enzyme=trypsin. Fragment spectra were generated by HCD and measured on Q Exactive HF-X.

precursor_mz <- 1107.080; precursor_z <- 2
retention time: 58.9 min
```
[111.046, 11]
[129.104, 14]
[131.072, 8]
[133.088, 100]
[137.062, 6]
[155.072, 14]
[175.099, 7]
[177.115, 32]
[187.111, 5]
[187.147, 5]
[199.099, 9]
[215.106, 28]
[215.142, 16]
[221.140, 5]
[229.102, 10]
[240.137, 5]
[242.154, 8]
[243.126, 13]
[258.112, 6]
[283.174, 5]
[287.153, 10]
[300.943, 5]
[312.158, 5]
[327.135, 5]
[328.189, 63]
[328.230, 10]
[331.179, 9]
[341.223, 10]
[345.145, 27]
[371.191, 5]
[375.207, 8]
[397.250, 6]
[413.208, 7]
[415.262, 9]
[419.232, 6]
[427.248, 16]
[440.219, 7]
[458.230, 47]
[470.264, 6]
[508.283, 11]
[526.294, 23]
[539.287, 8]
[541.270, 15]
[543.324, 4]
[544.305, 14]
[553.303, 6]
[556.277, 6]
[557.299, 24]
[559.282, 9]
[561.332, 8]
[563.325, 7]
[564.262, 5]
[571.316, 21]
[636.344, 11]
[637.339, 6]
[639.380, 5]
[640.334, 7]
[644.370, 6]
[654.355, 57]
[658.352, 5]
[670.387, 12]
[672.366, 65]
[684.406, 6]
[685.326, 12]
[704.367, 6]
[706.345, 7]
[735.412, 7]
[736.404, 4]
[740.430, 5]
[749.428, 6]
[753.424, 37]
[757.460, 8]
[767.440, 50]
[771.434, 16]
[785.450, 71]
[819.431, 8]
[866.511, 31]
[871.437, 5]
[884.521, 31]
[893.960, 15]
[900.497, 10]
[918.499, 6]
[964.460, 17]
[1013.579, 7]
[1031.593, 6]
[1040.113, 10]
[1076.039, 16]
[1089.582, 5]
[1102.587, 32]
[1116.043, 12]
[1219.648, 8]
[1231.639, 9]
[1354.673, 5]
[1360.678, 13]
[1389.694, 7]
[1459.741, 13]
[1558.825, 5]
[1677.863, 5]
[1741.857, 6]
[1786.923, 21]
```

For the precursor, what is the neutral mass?
2212.145 Da, the result of (m/z minus 1.00728) times 2.

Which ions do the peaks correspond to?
[(564.262, "y6+"), (706.345, "y8+"), (819.431, "y9+"), (918.499, "y10+"), (1102.587, "y12+"), (1231.639, "y13+"), (1360.678, "y14+"), (1459.741, "y15+"), (1558.825, "y16+"), (1786.923, "y18+"), (893.960, "y18++"), (215.106, "b2+"), (328.189, "b3+"), (129.104, "y1-H2O+"), (900.497, "y10-H2O+"), (637.339, "b6-H2O+"), (736.404, "b7-H2O+"), (187.111, "a2+")]

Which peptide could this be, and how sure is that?
DVIVPMVVEEPSVIAASSN[Deamidated]GAK, high, 85%; alternatively something else, very low, 15%

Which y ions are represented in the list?
y6, y8, y9, y10, y12, y13, y14, y15, y16 and y18.